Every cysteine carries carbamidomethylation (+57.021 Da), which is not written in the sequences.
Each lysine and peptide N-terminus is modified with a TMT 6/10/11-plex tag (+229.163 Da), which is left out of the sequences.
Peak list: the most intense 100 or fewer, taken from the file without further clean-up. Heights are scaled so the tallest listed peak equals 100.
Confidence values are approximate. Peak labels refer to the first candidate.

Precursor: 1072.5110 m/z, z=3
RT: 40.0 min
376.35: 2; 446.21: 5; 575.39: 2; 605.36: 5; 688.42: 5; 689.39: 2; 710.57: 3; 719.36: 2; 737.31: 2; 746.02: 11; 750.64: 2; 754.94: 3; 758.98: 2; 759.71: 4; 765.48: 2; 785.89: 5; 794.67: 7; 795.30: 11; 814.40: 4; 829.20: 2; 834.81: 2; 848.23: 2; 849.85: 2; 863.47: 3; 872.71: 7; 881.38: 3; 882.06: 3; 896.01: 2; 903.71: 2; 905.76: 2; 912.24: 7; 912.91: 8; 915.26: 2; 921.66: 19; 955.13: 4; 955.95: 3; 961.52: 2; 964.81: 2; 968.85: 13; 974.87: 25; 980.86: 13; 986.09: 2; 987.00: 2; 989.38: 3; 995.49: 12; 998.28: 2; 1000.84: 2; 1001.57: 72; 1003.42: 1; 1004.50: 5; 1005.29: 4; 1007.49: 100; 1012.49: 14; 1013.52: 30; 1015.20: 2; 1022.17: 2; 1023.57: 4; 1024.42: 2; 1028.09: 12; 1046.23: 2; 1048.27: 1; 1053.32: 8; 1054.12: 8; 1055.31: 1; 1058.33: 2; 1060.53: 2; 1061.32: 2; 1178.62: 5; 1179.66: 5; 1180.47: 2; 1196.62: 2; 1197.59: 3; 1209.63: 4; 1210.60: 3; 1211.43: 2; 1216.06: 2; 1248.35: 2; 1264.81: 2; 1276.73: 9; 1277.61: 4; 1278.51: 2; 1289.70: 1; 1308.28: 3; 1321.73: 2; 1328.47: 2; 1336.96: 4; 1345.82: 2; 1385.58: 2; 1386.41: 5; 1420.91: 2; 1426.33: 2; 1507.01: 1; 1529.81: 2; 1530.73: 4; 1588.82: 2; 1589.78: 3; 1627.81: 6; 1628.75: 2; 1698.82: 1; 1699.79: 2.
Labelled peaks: 376.35 = y1, 575.39 = y3, 688.42 = y4, 1012.49 = y7, 1276.73 = y9, 1530.73 = y11, 1627.81 = y12, 814.40 = y12 2+, 955.13 = y15 2+, 446.21 = b2, 795.30 = b12 2+, 1264.81 = b20 2+, 1420.91 = b23 2+, 995.49 = y7-NH3, 1178.62 = y9-H3PO4, 1529.81 = y12-H3PO4, 765.48 = y12-H3PO4 2+, 1336.96 = y22-H3PO4 2+, 1209.63 = b9-H3PO4, 605.36 = b9-H3PO4 2+, 710.57 = b11-H3PO4 2+, 746.02 = b12-H3PO4 2+, 794.67 = b13-H3PO4 2+, 921.66 = b15-H3PO4 2+, 1053.32 = b17-H3PO4 2+, 689.39 = y4 isotope, 1210.60 = b9-H3PO4 isotope, 1277.61 = y9 isotope, 1628.75 = y12 isotope
Top candidate: TDSQSVRHS[Phospho]PIAPSS[Phospho]PS[Phospho]PQVLAQK, probability 85%
Modified residues: phosphorylation on S9, phosphorylation on S15 and phosphorylation on S17; Elemental formula: C123[13C]8H220N35[15N]2O50P3; Calculated mass: 3214.5232 Da; Precursor mass error: -3.7 ppm; Intensity explained: 28%; Backbone bonds with an ion: 9 of 23; From protein: Inner centromere protein (INCENP, Q9NQS7); Location: 298-321; Residues the ladder does not order: T1-D2, S3-S9, P10-A12, S14-S15, P16-S17, P18-V20, A22-Q23

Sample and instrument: Sample origin: Homo sapiens. Conditions of this sample: strain: HEK293T; material: cells; extract: phosphopeptide enrichment (Fe-NTA); fraction: 6. Enzyme: trypsin. The mass spectrometer used was Orbitrap Fusion Lumos, with CID as the fragmentation method. The fragment scans are low resolution (about ±0.5 m/z).